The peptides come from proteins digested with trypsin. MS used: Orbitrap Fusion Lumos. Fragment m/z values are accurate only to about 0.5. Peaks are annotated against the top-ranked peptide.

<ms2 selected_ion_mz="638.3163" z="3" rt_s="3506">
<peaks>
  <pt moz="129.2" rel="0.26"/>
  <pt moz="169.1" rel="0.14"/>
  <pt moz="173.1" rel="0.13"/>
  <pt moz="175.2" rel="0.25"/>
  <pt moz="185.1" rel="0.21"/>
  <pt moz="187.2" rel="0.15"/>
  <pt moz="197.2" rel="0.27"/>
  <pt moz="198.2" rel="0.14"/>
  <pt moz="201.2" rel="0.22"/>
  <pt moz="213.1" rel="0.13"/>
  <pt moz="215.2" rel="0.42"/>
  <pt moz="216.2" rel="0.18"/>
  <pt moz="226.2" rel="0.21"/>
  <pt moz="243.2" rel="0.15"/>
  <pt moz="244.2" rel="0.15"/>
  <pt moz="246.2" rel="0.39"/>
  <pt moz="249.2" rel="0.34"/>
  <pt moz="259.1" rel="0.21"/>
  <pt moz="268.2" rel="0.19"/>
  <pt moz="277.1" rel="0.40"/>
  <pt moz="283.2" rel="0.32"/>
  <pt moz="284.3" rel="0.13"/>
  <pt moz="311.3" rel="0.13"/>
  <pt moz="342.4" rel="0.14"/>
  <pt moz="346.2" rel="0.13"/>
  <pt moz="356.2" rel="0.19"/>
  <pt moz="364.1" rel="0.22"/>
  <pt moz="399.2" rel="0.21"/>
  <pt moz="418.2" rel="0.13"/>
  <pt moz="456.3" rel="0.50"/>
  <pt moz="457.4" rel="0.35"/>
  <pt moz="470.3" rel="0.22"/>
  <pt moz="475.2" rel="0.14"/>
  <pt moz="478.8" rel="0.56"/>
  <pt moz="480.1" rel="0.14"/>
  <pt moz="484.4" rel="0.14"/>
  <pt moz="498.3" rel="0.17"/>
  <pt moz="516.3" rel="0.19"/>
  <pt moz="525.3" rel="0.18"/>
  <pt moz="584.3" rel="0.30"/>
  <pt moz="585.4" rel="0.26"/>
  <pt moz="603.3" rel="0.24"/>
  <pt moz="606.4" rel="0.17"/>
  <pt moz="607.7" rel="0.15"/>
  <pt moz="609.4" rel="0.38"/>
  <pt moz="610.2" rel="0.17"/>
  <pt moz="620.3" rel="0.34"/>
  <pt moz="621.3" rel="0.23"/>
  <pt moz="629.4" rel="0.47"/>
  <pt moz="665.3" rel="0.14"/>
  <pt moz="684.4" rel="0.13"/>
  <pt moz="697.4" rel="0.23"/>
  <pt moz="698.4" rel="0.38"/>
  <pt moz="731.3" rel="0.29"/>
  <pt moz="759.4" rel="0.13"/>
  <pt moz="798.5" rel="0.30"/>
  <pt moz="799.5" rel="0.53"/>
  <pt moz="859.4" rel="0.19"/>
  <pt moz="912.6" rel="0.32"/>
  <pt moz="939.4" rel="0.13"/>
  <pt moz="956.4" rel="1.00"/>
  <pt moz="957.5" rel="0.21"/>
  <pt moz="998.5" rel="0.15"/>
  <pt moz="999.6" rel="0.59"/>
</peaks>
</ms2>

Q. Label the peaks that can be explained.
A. 175.2 = y1, 246.2 = y2, 475.2 = y4, 603.3 = y5, 731.3 = y6, 859.4 = y7, 956.4 = y8, 478.8 = y8^2, 243.2 = b2, 516.3 = b5, 629.4 = b6, 498.3 = b5-18, 698.4 = b7-18, 215.2 = a2, 939.4 = y8-17 or b9-18

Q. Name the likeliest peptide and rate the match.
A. EIADSLSQLPQQQNDAR - 99%

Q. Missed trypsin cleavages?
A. No missed cleavages.

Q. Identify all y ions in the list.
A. y1, y2, y4, y5, y6, y7 and y8.

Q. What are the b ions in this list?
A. b2, b5 and b6.

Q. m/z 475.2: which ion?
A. The peak at m/z 475.2 is assigned to y4, which represents the last 4 residues (NDAR), charge 1+.